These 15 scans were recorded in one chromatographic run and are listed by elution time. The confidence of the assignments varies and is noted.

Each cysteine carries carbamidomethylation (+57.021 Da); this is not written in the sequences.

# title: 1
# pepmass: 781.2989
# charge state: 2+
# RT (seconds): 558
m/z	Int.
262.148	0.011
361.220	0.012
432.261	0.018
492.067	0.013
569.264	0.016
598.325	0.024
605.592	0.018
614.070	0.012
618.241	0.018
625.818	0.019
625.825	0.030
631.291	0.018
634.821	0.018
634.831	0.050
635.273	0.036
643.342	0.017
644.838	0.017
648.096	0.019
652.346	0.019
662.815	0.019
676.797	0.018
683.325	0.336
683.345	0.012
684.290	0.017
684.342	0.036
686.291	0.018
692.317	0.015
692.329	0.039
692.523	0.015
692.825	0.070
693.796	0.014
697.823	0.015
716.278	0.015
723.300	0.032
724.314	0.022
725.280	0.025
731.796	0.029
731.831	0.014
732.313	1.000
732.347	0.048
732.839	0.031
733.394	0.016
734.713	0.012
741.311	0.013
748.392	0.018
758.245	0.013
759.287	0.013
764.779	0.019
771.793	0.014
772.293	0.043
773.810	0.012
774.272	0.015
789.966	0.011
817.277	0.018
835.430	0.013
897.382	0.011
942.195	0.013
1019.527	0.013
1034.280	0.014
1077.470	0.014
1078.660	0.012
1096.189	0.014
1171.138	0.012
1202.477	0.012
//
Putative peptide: S[Phospho]RS[Phospho]RS[Phospho]TNTAVSR (0.45) or S[Phospho]RSRS[Phospho]T[Phospho]NTAVSR (0.10) or none of these (0.45)
The fragments leave the site open.
Assignments for the leading candidate: y2+ = 262.148 | y3+ = 361.220 | y4+ = 432.261 | parent-H3PO4++ = 732.313 | y7+ = 748.392 | parent-H2O++ = 772.293 | b6-H3PO4+ = 817.277 | y8-H2O+ = 897.382 | b10-H3PO4+ = 1202.477

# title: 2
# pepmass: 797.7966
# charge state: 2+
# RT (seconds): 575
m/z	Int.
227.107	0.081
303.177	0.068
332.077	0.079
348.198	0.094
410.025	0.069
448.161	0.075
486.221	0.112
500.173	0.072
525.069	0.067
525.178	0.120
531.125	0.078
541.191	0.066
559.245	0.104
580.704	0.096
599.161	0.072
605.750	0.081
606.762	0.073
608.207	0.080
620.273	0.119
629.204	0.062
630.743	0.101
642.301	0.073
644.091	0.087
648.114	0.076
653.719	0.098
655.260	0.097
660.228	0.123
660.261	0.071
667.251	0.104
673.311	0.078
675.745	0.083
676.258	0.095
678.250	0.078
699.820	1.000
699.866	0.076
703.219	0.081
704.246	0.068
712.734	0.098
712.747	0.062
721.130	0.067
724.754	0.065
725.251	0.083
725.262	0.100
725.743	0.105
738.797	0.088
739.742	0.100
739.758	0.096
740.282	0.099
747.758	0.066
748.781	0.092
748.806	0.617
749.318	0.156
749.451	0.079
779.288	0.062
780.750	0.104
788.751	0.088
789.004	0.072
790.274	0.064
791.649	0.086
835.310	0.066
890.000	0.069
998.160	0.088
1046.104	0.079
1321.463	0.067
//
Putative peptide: SDGGSHHS[Phospho]EAEGSEK at M+1 (0.35) or S[Phospho]DGGSHHSEAEGSEK at M+1 (0.10) or none of these (0.55)
The fragments leave the site open.
Assignments for the leading candidate: b6+ = 541.191 | b7-H2O+ = 660.261 | b7+ = 678.250 | y7+ = 749.318

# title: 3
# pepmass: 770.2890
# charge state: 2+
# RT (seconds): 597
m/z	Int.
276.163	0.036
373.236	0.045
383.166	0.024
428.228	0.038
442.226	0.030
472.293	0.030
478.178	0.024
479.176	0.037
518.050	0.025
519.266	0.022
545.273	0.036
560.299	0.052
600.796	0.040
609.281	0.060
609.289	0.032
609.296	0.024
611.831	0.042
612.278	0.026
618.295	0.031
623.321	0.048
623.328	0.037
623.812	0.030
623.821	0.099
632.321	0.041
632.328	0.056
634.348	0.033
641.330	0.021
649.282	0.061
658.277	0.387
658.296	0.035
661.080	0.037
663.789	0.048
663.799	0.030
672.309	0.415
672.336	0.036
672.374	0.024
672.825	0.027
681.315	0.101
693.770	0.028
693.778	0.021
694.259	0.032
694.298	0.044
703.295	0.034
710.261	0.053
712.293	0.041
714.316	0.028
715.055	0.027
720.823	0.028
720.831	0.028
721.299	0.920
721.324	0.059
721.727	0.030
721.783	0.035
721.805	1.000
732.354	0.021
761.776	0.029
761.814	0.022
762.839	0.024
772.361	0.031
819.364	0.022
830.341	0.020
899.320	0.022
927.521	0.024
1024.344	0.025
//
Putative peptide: GS[Phospho]PRYS[Phospho]PRHS[Phospho]R (0.60) or GS[Phospho]PRY[Phospho]SPRHS[Phospho]R (0.35)
The fragments leave the site open.
From protein: Serine/arginine-rich splicing factor 1 (SRSF1, Q07955)
Residues: 233-243
Assignments for the leading candidate: b4+ = 478.178 | y3+ = 479.176 | y9-H3PO4++ = 609.289 | y5-H3PO4+ = 634.348 | y9-H2O++ = 649.282 | y9++ = 658.277 | b6-H3PO4+ = 710.261 | y5-H2O+ = 714.316 | parent-H3PO4++ = 721.299 | parent-NH3++ = 761.776 | y6+ = 899.320

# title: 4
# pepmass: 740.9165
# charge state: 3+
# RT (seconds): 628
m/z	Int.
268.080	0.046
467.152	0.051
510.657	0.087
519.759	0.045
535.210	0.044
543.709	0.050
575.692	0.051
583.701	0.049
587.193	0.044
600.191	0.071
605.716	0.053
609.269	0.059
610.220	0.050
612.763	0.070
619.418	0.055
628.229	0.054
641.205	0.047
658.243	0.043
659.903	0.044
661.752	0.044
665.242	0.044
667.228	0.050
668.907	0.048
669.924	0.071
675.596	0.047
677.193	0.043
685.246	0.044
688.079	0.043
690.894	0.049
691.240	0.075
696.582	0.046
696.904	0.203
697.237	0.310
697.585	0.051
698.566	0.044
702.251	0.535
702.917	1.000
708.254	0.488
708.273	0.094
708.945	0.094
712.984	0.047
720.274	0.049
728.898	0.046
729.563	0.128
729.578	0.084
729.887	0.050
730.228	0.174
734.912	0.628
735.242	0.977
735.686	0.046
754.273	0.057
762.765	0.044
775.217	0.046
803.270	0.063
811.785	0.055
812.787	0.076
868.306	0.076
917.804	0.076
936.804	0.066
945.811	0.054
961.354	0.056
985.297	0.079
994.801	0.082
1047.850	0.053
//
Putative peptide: QN[Deamidated]GSNDS[Phospho]DRYSDNEEDS[Phospho]K (0.40) or none of these (0.60)
Assignments: y9++ = 583.701 | b6-NH3+ = 600.191 | y10-H3PO4++ = 612.763 | y10++ = 661.752 | parent-H3PO4+++ = 708.254 | parent-H2O+++ = 734.912 | parent-NH3+++ = 735.242 | y14-H3PO4++ = 868.306 | b16-NH3++ = 945.811 | y8-H2O+ = 985.297

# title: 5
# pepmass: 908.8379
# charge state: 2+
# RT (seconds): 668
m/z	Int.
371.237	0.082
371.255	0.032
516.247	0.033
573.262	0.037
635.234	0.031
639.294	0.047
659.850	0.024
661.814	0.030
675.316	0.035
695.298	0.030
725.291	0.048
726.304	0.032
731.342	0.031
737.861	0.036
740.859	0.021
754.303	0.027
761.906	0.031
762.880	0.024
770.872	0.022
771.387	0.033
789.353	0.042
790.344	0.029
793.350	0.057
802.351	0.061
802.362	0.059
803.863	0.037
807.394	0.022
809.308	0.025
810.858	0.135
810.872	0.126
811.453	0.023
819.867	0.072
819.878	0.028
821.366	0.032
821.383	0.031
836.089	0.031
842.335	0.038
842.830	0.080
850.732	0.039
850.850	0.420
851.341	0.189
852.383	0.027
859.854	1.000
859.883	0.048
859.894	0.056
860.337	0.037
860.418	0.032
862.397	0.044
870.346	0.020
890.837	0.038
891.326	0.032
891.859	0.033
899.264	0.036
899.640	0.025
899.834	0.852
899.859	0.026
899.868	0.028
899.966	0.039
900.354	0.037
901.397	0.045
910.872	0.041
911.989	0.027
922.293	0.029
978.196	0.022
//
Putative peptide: EASRES[Phospho]S[Phospho]RDTS[Phospho]PVR (0.15) or EAS[Phospho]RES[Phospho]SRDTS[Phospho]PVR (0.05) or EAS[Phospho]RESS[Phospho]RDTS[Phospho]PVR (0.05) or none of these (0.75)
The fragments leave the site open.
Assignments for the leading candidate: y3+ = 371.237 | b5+ = 573.262 | y5+ = 639.294 | y6+ = 754.303 | parent-H3PO4++ = 859.854 | parent-H2O++ = 899.834

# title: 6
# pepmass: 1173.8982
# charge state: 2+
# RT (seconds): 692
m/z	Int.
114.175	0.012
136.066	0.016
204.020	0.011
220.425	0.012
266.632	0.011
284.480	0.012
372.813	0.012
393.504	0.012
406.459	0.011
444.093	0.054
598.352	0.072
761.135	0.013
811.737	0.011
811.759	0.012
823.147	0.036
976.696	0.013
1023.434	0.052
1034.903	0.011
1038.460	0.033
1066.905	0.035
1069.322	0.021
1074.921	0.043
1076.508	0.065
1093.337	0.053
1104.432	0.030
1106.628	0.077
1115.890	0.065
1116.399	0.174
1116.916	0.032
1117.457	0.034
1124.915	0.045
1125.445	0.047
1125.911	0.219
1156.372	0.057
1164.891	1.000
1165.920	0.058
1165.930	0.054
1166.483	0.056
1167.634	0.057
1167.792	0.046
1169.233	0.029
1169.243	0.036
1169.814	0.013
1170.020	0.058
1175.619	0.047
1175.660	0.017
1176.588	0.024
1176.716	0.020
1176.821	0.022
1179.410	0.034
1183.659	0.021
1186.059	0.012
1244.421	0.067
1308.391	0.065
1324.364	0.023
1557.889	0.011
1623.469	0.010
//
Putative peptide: unidentified

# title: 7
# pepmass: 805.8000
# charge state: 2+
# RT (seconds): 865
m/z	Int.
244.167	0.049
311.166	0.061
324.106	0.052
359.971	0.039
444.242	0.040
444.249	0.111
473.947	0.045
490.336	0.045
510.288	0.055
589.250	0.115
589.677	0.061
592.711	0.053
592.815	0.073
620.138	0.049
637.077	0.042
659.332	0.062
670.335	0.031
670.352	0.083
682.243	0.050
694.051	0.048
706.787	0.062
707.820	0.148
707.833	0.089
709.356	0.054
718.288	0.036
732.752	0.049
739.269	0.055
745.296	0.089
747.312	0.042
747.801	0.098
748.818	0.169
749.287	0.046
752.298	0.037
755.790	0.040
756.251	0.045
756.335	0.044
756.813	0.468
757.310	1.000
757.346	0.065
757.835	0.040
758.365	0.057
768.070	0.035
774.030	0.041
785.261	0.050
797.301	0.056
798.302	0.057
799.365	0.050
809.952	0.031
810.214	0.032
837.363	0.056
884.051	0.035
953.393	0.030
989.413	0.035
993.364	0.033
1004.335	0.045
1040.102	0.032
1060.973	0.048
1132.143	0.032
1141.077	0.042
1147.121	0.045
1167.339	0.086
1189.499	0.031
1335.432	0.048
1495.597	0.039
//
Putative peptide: RS[Phospho]PS[Phospho]VS[Phospho]SPEPAEK (0.20) or RS[Phospho]PSVS[Phospho]S[Phospho]PEPAEK (0.15) or RS[Phospho]PS[Phospho]VSS[Phospho]PEPAEK (0.10) or none of these (0.55)
The fragments leave the site open.
Assignments for the leading candidate: b2+ = 324.106 | y4+ = 444.242 | b5-H3PO4+ = 589.250 | y6+ = 670.335 | b12++ = 732.752 | b6-H3PO4+ = 756.251 | parent-H3PO4++ = 756.813 | b9+ = 1167.339 | y11-H3PO4+ = 1189.499 | b11+ = 1335.432

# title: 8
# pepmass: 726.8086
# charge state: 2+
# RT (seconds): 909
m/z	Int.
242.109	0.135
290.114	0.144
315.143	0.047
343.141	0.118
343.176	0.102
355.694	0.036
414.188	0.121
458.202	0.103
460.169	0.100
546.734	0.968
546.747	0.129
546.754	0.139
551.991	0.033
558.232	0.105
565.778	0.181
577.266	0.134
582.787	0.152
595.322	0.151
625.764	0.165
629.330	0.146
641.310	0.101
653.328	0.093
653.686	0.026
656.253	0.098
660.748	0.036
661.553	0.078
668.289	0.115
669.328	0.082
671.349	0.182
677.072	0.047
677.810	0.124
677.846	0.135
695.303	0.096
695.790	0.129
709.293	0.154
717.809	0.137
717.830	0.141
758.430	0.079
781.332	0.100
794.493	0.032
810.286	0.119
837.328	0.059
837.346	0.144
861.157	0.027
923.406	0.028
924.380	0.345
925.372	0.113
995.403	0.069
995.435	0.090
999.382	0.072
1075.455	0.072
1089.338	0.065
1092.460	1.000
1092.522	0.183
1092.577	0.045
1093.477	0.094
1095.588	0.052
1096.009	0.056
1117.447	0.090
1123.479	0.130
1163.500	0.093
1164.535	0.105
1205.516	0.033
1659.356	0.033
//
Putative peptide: MASAPASY[Phospho]GSTTTK (0.90)
Chemical formula: C57H94N15O25PS
Monoisotopic mass: 1451.6004 Da
Mass error: +1.6 ppm
From protein: Sec1 family domain-containing protein 1 (SCFD1, Q8WVM8)
Residues: 502-515
Assignments: b3+ = 290.114 | b4-H2O+ = 343.141 | b5+ = 458.202 | y10++ = 546.734 | y12++ = 625.764 | parent-H3PO4++ = 677.810 | parent-H2O++ = 717.809 | y7+ = 837.346 | y8+ = 924.380 | y9+ = 995.403 | y10-NH3+ = 1075.455 | y10+ = 1092.460 | y11+ = 1163.500

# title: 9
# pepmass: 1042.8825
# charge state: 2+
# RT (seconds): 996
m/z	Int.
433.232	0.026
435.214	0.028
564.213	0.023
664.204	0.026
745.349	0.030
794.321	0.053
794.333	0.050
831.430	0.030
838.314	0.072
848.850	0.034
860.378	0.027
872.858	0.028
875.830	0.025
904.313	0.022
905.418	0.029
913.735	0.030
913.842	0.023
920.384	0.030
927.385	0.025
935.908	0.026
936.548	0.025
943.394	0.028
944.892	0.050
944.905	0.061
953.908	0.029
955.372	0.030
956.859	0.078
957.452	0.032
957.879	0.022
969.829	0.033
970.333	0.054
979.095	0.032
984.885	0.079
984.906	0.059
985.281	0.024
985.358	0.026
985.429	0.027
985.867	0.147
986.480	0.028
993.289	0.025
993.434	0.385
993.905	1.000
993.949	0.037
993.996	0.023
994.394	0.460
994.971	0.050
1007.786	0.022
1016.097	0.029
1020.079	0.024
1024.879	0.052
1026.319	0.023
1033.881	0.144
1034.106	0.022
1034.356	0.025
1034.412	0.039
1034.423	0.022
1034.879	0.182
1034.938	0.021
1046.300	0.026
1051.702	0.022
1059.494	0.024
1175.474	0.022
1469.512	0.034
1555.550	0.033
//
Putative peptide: DGS[Phospho]GTPSRHS[Phospho]LSGSS[Phospho]PGMK (0.10) or DGSGT[Phospho]PSRHS[Phospho]LSGSS[Phospho]PGMK (0.10) or DGS[Phospho]GTPSRHSLSGS[Phospho]S[Phospho]PGMK (0.05) or DGSGT[Phospho]PSRHSLSGS[Phospho]S[Phospho]PGMK (0.05) or none of these (0.70)
The fragments leave the site open.
Assignments for the leading candidate: b7-H2O+ = 664.204 | y14-H3PO4++ = 745.349 | y14++ = 794.321 | b8+ = 838.314 | b17++ = 904.313 | y9+ = 943.394 | y17++ = 956.859 | b18++ = 969.829 | b18++ M+1 = 970.333 | y18++ = 985.358 | parent-H3PO4++ = 993.905 | parent-H2O++ = 1033.881 | parent-NH3++ = 1034.356 | b14-NH3+ = 1469.512 | b15-H3PO4+ = 1555.550

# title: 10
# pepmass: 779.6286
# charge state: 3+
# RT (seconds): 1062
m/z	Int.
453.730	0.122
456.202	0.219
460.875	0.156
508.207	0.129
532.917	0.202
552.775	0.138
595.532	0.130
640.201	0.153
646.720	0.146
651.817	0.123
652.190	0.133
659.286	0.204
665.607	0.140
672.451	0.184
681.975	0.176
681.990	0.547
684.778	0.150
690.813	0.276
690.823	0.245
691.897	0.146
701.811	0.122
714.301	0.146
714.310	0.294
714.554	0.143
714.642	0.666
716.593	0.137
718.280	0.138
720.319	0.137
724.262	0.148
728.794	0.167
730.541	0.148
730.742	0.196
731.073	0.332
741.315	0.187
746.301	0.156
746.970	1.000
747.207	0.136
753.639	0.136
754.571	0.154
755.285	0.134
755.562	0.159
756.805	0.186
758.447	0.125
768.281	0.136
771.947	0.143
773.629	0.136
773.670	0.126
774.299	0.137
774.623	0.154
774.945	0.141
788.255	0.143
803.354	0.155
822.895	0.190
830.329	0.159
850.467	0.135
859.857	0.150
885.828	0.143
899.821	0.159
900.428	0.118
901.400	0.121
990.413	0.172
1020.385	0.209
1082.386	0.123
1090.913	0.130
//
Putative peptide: REEQT[Phospho]DTS[Phospho]DGES[Phospho]VTHHIR (0.10) or REEQT[Phospho]DT[Phospho]S[Phospho]DGESVTHHIR (0.05) or REEQT[Phospho]DTS[Phospho]DGESVT[Phospho]HHIR (0.05) or REEQT[Phospho]DT[Phospho]SDGES[Phospho]VTHHIR (0.05) or none of these (0.75)
The fragments leave the site open.
Assignments for the leading candidate: b10++ = 640.201 | b5+ = 724.262 | b6-H3PO4+ = 741.315 | parent-H3PO4+++ = 746.970 | parent-H2O+++ = 773.629 | y17-NH3++ = 1082.386

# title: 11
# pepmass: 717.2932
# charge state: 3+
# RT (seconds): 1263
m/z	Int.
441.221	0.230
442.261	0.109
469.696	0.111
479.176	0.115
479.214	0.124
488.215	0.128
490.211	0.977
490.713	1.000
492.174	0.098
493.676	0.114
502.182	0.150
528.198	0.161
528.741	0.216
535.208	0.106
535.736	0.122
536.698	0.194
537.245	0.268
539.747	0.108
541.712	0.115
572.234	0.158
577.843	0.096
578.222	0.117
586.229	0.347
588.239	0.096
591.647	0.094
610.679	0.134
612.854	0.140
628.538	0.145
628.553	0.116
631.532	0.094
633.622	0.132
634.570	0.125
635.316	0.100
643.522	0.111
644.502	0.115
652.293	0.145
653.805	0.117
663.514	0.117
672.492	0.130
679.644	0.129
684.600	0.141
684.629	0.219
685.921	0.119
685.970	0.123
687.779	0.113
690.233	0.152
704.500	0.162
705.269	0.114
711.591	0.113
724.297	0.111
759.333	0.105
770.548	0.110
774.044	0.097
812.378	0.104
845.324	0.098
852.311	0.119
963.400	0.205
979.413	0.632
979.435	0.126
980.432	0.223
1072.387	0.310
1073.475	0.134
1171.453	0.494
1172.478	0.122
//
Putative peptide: RSS[Phospho]QPS[Phospho]PTAVPASDS[Phospho]PPTK (0.25) or RS[Phospho]SQPS[Phospho]PTAVPASDS[Phospho]PPTK (0.20) or RSS[Phospho]QPS[Phospho]PTAVPAS[Phospho]DSPPTK (0.05) or none of these (0.50)
The fragments leave the site open.
Assignments for the leading candidate: b4-H3PO4+ = 441.221 | y4+ = 442.261 | y9++ = 490.211 | y9++ M+1 = 490.713 | b8-H2O++ = 492.174 | b9++ = 536.698 | b10-H3PO4++ = 537.245 | y10++ = 539.747 | b10++ = 586.229 | parent-H3PO4+++ = 684.629 | b6-H3PO4+ = 705.269 | y6+ = 724.297 | y9+ = 979.413 | b9+ = 1072.387 | b10-H3PO4+ = 1073.475 | b10+ = 1171.453

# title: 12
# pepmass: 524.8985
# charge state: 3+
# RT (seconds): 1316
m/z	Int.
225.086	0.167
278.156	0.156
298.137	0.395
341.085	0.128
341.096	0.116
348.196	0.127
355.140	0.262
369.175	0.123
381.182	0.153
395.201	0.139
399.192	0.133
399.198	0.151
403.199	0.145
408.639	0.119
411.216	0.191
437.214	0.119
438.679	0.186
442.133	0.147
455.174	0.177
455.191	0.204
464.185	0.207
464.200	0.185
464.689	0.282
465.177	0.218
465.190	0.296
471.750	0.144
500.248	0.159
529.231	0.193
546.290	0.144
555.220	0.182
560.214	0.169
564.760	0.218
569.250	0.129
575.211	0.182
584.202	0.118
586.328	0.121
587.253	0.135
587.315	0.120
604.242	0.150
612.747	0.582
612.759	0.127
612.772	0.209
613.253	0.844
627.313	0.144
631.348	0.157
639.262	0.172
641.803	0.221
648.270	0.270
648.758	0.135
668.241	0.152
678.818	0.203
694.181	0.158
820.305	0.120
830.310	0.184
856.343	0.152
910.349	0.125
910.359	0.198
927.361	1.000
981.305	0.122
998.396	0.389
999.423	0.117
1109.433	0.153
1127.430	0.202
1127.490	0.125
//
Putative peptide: IYAPEAPY[Phospho]TSHDK at M+1 (0.85) or none of these (0.15)
Chemical formula: C68H99N16O25P
Monoisotopic mass: 1570.6705 Da
From protein: Sister chromatid cohesion protein PDS5 homolog A (PDS5A, Q29RF7)
Residues: 100-112
Assignments: internal APE = 298.137 | b3+ = 348.196 | internal APEA = 369.175 | y3-H2O+ = 381.182 | y3+ = 399.198 | y7-H2O++ = 455.174 | y7++ = 464.185 | y7++ M+1 = 464.689 | y7++ M+2 = 465.190 | y9-H2O++ = 555.220 | y10-NH3++ = 604.242 | y10++ = 612.747 | y10++ M+1 = 613.253 | b6-H2O+ = 627.313 | y11-H2O++ = 639.262 | y11++ = 648.270 | y6+ = 830.310 | y7+ = 927.361 | y8+ = 998.396 | y9-H2O+ = 1109.433 | y9+ = 1127.430

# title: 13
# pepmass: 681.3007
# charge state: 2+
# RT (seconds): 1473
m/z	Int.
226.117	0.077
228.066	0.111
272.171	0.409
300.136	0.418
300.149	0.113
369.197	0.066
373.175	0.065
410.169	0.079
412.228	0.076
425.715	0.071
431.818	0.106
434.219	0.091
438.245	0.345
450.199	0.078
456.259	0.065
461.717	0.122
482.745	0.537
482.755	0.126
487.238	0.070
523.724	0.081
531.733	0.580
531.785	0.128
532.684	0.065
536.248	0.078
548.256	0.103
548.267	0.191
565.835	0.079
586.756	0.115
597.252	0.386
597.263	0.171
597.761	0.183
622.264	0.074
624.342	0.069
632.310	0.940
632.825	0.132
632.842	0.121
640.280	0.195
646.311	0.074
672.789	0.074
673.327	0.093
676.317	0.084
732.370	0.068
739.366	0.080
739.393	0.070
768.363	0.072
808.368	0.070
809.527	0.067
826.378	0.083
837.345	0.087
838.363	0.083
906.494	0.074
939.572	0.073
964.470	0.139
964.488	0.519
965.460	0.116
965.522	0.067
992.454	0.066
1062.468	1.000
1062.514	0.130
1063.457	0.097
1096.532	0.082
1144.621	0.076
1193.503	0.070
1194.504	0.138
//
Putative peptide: PAMPQDSVPS[Phospho]PR (0.90) or PAMPQDS[Phospho]VPSPR (0.10)
The fragments leave the site open.
Chemical formula: C54H89N16O21PS
Monoisotopic mass: 1360.5847 Da
Mass error: +1.6 ppm
From protein: ATP-citrate synthase (ACLY, P53396)
Residues: 472-483
Assignments for the leading candidate: internal PQ = 226.117 | y2+ = 272.171 | b3+ = 300.136 | y7-H2O++ = 410.169 | y8-H3PO4++ = 434.219 | y4-H3PO4+ = 438.245 | y9-H3PO4++ = 482.745 | y9++ = 531.733 | y10-H3PO4++ = 548.267 | y10++ = 597.252 | b6-H2O+ = 622.264 | y6-H3PO4+ = 624.342 | parent-H3PO4++ = 632.310 | b6+ = 640.280 | parent-NH3++ = 672.789 | y7-H3PO4+ = 739.366 | b8-H2O+ = 808.368 | b8+ = 826.378 | y7+ = 837.345 | y9-H3PO4+ = 964.488 | b10-H3PO4+ = 992.454 | y9+ = 1062.468 | y10+ = 1193.503

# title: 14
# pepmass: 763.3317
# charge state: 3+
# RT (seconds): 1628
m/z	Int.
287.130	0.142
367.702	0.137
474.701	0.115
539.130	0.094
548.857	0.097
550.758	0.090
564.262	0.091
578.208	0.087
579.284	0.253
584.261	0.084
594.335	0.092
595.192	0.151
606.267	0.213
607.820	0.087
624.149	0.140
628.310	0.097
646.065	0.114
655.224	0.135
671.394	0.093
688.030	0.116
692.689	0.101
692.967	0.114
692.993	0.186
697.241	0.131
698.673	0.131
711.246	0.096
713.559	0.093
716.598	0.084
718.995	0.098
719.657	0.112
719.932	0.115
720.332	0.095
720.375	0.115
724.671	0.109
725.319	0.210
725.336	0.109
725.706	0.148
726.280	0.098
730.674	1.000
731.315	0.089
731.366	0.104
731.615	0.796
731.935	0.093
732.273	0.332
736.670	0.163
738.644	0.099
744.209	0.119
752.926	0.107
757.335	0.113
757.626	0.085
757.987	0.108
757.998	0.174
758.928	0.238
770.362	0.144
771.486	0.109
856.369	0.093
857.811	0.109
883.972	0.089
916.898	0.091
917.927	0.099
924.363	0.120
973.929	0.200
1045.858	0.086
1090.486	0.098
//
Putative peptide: NPEDKS[Phospho]PQLSLS[Phospho]PRPAS[Phospho]PK (0.45) or NPEDKS[Phospho]PQLS[Phospho]LSPRPAS[Phospho]PK (0.25) or NPEDKS[Phospho]PQLS[Phospho]LS[Phospho]PRPASPK (0.10) or none of these (0.20)
The fragments leave the site open.
Assignments for the leading candidate: b5+ = 584.261 | y11-H3PO4++ = 607.820 | y17+++ = 692.967 | y13-H3PO4++ = 720.375 | y18+++ = 725.319 | parent-H3PO4+++ = 730.674 | parent-H2O+++ = 757.335 | y15++ = 916.898 | b17-H3PO4++ = 973.929

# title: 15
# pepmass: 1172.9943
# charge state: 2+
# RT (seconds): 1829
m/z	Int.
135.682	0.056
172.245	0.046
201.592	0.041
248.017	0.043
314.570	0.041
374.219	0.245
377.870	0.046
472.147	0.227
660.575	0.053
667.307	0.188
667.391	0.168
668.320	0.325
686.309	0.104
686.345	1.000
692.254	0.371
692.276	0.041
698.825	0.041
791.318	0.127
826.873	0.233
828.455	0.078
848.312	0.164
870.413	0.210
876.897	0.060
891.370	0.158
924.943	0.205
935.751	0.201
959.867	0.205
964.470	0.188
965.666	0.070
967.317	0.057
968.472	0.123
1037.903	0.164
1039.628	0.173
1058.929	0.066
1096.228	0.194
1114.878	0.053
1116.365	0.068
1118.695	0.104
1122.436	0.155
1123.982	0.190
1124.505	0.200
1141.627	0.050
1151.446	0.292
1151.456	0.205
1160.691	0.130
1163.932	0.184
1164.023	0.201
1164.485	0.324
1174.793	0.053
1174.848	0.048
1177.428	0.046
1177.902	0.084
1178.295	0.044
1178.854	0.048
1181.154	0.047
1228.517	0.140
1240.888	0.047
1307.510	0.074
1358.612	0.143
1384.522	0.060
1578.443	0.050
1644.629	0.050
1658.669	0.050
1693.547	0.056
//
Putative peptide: unknown

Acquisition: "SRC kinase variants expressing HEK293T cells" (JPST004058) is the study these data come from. Species: Homo sapiens. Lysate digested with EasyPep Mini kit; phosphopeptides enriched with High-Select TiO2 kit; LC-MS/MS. Experimental condition: strain: HEK293T; material: cell lysate; extract: TiO2 phosphopeptide enrichment. Digest: trypsin.